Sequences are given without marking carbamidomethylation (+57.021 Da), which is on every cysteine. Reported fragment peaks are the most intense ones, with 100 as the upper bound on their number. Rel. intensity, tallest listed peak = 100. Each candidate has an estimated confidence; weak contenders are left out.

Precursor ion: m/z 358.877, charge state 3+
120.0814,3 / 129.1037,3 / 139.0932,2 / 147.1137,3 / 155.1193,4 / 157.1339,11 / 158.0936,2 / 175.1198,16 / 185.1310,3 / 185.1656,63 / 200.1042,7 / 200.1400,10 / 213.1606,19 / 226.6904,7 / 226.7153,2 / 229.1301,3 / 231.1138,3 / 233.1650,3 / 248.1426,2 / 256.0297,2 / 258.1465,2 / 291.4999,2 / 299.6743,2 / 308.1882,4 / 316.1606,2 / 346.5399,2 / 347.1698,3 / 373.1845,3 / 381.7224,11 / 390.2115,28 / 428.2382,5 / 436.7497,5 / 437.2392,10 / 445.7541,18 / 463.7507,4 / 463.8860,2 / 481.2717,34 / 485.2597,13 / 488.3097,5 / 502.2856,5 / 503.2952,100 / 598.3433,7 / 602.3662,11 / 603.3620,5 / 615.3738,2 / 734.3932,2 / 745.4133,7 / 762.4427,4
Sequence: LAQFIGNRR - 99%
Mods: none; Molecular formula: C47H79N17O12; Explained intensity: 34%; Bond coverage: 6 of 8; Precursor neutral mass: 1073.609 Da
What each peak is:
| m/z | ion |
|---|---|
| 175.1198 | y_1 +R |
| 502.2856 | y_4 +GNR |
| 615.3738 | y_5 +I |
| 308.1882 | y_5++ |
| 762.4427 | y_6 +F |
| 381.7224 | y_6++ |
| 445.7541 | y_7++ +Q |
| 481.2717 | y_8++ +A |
| 185.1310 | b_2 +LA |
| 158.0936 | y_1-NH3 |
| 428.2382 | y_3-NH3 |
| 485.2597 | y_4-NH3 |
| 598.3433 | y_5-NH3 |
| 299.6743 | y_5-NH3++ |
| 745.4133 | y_6-NH3 |
| 437.2392 | y_7-NH3++ |
| 157.1339 | a_2 |
| 120.0814 | imm(F) |

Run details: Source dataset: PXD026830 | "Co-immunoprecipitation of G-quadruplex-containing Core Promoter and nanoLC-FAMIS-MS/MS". The sample material stems from Homo sapiens. The sample: strain: HEK293T; material: nuclear extract; extract: pull-down with biotinylated G4-containing core promoter DNA; treatment: vehicle (DMSO). Proteolysis was carried out with trypsin. The fragmentation method was HCD, and the measurements were made on Orbitrap Exploris 480.